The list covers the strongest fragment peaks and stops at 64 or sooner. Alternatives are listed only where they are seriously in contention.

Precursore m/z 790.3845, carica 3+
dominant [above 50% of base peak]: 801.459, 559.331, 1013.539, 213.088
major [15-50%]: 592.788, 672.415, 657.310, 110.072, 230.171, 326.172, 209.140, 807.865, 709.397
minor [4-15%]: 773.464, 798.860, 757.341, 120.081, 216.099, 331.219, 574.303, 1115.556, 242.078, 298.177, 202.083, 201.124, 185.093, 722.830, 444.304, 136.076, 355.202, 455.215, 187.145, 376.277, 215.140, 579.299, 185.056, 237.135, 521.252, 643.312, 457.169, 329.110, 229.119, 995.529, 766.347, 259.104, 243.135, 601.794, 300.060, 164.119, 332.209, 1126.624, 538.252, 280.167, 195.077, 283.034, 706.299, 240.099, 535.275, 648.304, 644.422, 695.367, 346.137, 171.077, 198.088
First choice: [TMT6plex]-TIDIEPDIETLLSQQSGNS[Phospho]
Probability: 0.40
Lower-ranked matches: [TMT6plex]-TIDIEPDIETLLS[Phospho]QQSGNS, probability 0.25; [TMT6plex]-TIDIEPDIETLLSQQS[Phospho]GNS, probability 0.20; [TMT6plex]-TIDIEPDIET[Phospho]LLSQQSGNS, probability 0.10
The fragments leave the site open.
From protein: Glutathione peroxidase 1 (Gpx1, P11352)
Residues: 183-201
Taxon: Mus musculus
Precursor neutral mass: 2368.132 Da
Peak annotations under the best match: 202.083: y(2)-H3PO4; 230.171: whole tag; 259.104: y(3)-H3PO4; 283.034: y(2)-NH3; 300.060: y(2); 326.172: internal-PDI; 331.219: b(1); 346.137: y(4)-H3PO4; 444.304: b(2); 455.215: internal-DIEP; 559.331: b(3); 644.422: a(4); 672.415: b(4); 773.464: a(5); 801.459: b(5); 995.529: b(7)-H2O; 1013.539: b(7); 1126.624: b(8)

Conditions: Sample species: Mus musculus. Sample details: strain: C57BL/6J; material: pancreatic islets.